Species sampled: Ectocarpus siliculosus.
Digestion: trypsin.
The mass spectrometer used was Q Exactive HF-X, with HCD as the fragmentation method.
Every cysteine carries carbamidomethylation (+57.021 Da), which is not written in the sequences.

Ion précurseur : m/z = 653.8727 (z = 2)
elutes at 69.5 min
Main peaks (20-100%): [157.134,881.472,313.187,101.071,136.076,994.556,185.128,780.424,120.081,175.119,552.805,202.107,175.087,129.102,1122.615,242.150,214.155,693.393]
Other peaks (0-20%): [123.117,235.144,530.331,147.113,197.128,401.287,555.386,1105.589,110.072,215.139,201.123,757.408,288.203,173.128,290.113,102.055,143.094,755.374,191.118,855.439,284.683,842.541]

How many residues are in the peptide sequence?
Residues: 11.

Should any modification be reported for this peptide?
No modification to report.

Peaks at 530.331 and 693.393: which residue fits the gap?
A difference of 163.062 is observed; it matches tyrosine (Y), residue mass 163.063.

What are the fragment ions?
y1 +R at 175.119, y2 +L at 288.203, y3 +L at 401.287, y4 +E at 530.331, y5 +Y at 693.393, y6 +S at 780.424, y7 +T at 881.472, y8 +L at 994.556, y9 +Q at 1122.615, b2 +AI at 185.128, b3 +Q at 313.187, y9-NH3 at 1105.589, y9-H2O^2 at 552.805, a2 at 157.134, int(LT-H2O) at 197.128, int(IQ-CO) at 214.155, int(LT) at 215.139, int(IQ) at 242.150, Imm-Q at 101.071, Imm-E at 102.055, Imm-Y at 136.076

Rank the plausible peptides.
AIQLTSYELLR
Estimated probability: 0.99

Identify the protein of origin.
Mitochondrial carrier protein, putative (Esi_0023_0186, D8LJ20), residues 198 to 208.

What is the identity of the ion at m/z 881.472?
The peak at m/z 881.472 is assigned to y7, which represents the last 7 residues (TSYELLR), charge 1+.